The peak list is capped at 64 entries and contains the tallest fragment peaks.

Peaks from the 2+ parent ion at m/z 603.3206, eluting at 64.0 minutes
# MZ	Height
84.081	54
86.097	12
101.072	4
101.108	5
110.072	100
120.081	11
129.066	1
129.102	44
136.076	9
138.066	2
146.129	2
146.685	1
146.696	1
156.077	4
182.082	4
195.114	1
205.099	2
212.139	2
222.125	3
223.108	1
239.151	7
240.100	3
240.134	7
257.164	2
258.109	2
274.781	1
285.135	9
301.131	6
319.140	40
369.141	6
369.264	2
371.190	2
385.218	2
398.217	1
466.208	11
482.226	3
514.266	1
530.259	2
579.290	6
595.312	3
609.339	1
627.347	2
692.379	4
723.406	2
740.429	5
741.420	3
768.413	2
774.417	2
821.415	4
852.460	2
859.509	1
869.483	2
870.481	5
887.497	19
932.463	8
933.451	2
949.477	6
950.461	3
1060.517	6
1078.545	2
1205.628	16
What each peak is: 182.082 [y1 +Y]; 319.140 [y2 +H]; 466.208 [y3 +F]; 579.290 [y4 +L]; 692.379 [y5 +L]; 821.415 [y6 +E]; 949.477 [y7 +Q]; 257.164 [b2 +KQ]; 385.218 [b3 +Q]; 514.266 [b4 +E]; 627.347 [b5 +L]; 740.429 [b6 +L]; 887.497 [b7 +F]; 301.131 [y2-18]; 932.463 [y7-17]; 1060.517 [y8-17]; 530.259 [y8-18(2+)]; 239.151 [b2-18]; 240.134 [b2-17]; 609.339 [b5-18]; 723.406 [b6-17]; 869.483 [b7-18]; 870.481 [b7-17]; 101.108 [a1]; 1205.628 [prec]; 240.100 [QE-18 internal]; 258.109 [QE internal]; 285.135 [FH internal]; 371.190 [QEL internal]; 398.217 [LFH internal]; 84.081 [Imm-K-17]; 86.097 [Imm-L/I]; 101.072 [Imm-Q]; 110.072 [Imm-H]; 120.081 [Imm-F]; 136.076 [Imm-Y]
Proposed sequence: KQQELLFHY
Conf.: firm, 99%
Other possibilities: n/a
Molecular formula: C57H84N14O15
Monoisotopic mass: 1204.6241 Da
Error: +2.1 ppm
Matched intensity: 80%
Bonds covered: 7 of 8
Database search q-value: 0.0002
Protein: Cation channel sperm-associated protein 1 (CATSPER1, Q8NEC5)
Protein positions: 734-742
Taxon: Homo sapiens
Observed mass: 1204.627 Da
Residues the ladder does not order: K1-Q2

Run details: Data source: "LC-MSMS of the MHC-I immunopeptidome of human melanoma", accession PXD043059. The sample is from Homo sapiens. Recorded for this sample: extract: MHC class I immunoprecipitated peptides. A protease was not used on the sample before the peptides were measured. These spectra were measured on orbitrap.